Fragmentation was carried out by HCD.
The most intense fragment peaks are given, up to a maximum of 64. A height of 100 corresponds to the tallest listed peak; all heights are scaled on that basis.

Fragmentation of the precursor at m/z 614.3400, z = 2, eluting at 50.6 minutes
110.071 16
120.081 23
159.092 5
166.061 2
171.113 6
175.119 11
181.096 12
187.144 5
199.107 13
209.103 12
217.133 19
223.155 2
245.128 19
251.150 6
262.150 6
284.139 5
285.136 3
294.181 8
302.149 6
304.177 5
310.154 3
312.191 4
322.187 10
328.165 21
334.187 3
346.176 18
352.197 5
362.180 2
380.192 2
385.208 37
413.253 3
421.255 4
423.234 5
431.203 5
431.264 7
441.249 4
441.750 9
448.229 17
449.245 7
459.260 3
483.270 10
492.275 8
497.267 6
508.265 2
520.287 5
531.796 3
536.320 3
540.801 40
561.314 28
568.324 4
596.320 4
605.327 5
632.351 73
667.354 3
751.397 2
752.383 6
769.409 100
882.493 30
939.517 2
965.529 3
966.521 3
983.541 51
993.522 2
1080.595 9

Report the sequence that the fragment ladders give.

The 2+ precursor ion, m/z 614.3400, has neutral mass 1226.665 Da.

y ions in order from the C-terminus, measured from water plus a proton (19.018):
y1 175.119: +156.101 = R
y2 262.150: +87.031 = S
y3 448.229: +186.079 = W
y4 561.314: +113.085 = L/I
y5 632.351: +71.037 = A
y6 769.409: +137.058 = H
y7 882.493: +113.084 = L/I
y8 983.541: +101.048 = T
y9 1080.595: +97.054 = P
The last y ion falls 147.08 short of MH+, which corresponds to F

b series from the N-terminal end, starting value H+ (1.007):
b2 245.128: +244.121 = perhaps F + P, or L/I + M (order unknown)
b3 346.176: +101.048 = T
b4 459.260: +113.084 = L/I
b5 596.320: +137.060 = H
b6 667.354: +71.034 = A
b8 966.521: +299.167 = perhaps L/I + W (order unknown)
Last b -> MH+ - H2O (whole peptide): 243.14 = perhaps D + K, or R + S (order unknown)

The match is FPTIHAIWSR (calculated mass 1226.656 Da). These steps cannot tell L from I.

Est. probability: 0.90
Marked peaks: 110.071: imm(H) | 120.081: imm(F) | 159.092: imm(W) | 171.113: internal PT-CO | 175.119: y1 | 181.096: internal PT-H2O | 199.107: internal PT | 209.103: internal HA | 217.133: a2 | 223.155: internal IH-CO | 245.128: b2 | 251.150: internal IH | 262.150: y2 | 294.181: internal PTI-H2O | 312.191: internal PTI | 322.187: internal IHA | 328.165: b3-H2O | 334.187: internal TIH-H2O | 346.176: b3 | 352.197: internal TIH | 385.208: y6 2+ | 423.234: internal TIHA | 431.203: y3-NH3 | 431.264: a4 | 441.249: b4-H2O | 441.750: y7 2+ | 448.229: y3 | 459.260: b4 | 483.270: y8-H2O 2+ | 492.275: y8 2+ | 508.265: internal HAIW | 520.287: internal PTIHA | 531.796: y9-H2O 2+ | 540.801: y9 2+ | 561.314: y4 | 568.324: a5 | 596.320: b5 | 605.327: parent-H2O 2+ | 632.351: y5 | 667.354: b6 | 751.397: y6-H2O | 752.383: y6-NH3 | 769.409: y6 | 882.493: y7 | 965.529: y8-H2O | 966.521: b8 | 983.541: y8 | 1080.595: y9